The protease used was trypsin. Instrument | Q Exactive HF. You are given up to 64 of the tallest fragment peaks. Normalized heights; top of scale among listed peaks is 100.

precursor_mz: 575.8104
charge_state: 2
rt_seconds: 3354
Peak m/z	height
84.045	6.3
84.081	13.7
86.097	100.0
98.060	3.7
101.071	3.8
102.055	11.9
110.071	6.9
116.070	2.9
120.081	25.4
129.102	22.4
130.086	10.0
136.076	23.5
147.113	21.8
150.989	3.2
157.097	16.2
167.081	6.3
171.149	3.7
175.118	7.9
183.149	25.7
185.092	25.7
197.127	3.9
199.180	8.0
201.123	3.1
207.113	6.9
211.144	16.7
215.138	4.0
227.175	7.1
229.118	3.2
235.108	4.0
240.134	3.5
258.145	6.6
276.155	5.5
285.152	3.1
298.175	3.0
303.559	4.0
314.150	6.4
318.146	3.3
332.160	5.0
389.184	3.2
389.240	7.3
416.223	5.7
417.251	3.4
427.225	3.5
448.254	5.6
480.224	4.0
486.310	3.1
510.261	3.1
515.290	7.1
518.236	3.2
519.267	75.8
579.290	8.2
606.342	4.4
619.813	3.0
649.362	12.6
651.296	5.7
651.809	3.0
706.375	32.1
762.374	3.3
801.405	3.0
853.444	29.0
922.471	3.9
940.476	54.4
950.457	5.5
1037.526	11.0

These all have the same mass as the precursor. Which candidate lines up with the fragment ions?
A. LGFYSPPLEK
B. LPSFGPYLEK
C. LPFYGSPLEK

Best fit: B

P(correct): 0.99
Peak labels: y1 (147.11), y2 (276.16), y3 (389.24), y5 (649.36), y6 (706.38), y7 (853.44), y7 2+ (427.23), y8 (940.48), y9 (1037.53), y9 2+ (519.27), b2 (211.14), b3 (298.18), b7 (762.37), y1-H2O (129.10), y1-NH3 (130.09), y2-H2O (258.15), y8-H2O (922.47), y9-H2O 2+ (510.26), a2 (183.15), internal-PS-CO (157.10), internal-PS-H2O (167.08), internal-PS (185.09), internal-SF-CO (207.11), internal-SF (235.11), internal-PSF-H2O (314.15), internal-GPY (318.15), internal-PSF (332.16), internal-PSFG (389.18), immonium E-H2O (84.05), immonium K-NH3 (84.08), immonium L/I (86.10), immonium E (102.06), immonium F (120.08), immonium Y (136.08)